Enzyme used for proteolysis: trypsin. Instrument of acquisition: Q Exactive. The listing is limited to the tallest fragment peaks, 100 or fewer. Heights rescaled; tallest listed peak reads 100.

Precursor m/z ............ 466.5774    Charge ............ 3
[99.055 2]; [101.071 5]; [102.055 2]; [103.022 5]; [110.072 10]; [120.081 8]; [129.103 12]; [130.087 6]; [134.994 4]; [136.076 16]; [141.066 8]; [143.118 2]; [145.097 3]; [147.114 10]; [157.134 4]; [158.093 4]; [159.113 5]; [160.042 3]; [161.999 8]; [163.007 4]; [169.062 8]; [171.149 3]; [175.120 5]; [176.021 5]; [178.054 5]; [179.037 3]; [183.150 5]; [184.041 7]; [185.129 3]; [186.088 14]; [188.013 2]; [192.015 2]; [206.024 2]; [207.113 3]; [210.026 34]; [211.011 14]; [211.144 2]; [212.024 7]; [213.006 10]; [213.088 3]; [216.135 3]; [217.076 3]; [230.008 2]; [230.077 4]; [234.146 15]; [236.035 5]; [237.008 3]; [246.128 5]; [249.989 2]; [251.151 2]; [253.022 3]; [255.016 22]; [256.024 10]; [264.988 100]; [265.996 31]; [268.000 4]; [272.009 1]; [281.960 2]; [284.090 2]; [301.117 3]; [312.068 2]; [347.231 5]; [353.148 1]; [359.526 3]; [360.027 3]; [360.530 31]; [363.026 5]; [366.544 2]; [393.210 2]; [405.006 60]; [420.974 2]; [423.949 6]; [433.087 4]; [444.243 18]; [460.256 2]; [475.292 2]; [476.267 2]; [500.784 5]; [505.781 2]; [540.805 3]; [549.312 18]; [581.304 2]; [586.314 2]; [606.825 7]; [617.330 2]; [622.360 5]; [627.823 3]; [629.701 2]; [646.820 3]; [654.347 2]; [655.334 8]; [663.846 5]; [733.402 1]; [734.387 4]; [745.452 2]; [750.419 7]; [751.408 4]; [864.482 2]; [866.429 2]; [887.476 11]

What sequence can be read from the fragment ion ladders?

For precursor m/z 466.5774 and charge 3+: neutral mass 1396.710 Da.

From the C-terminus, the y series, with water plus one proton (19.018) as its origin:
y1 147.114: +128.096 = K
y2 234.146: +87.032 = S
y3 347.231: +113.085 = L/I
y4 475.292: +128.061 = Q
y5 622.360: +147.068 = F
y6 750.419: +128.059 = Q
y7 887.476: +137.057 = H
Final y -> MH+: 510.24 = an unassigned stretch

b series from the N-terminal end, starting value H+ (1.007):
b2 186.088: +185.081 = a gap consistent with A + N, or G + Q
b3 301.117: +115.029 = D

From b 301.117, y 887.476 and the neutral mass: 210.13 = a gap consistent with L/I + P

Result: <185.081>D<210.13>HQFQLSK, incomplete where a mass is shown. I and L are not distinguished.

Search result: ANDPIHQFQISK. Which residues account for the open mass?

The gap of 185.081 is AN, calculated 185.080.
The gap of 210.13 is PI, calculated 210.137.
Peptide mass: 1396.710 Da (calculated).

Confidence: very high
Peak annotations: 101.071: immonium Q | 110.072: immonium H | 120.081: immonium F | 129.103: y1-H2O | 130.087: y1-NH3 | 147.114: y1 | 158.093: a2 | 169.062: b2-NH3 | 186.088: b2 | 216.135: y2-H2O | 234.146: y2 | 284.090: b3-NH3 | 301.117: b3 | 347.231: y3 | 366.544: y9^3+ | 444.243: y7^2+ | 475.292: y4 | 476.267: int. PIHQ | 500.784: y8^2+ | 549.312: y9^2+ | 606.825: y10^2+ | 622.360: y5 | 655.334: y11-NH3^2+ | 663.846: y11^2+ | 750.419: y6 | 887.476: y7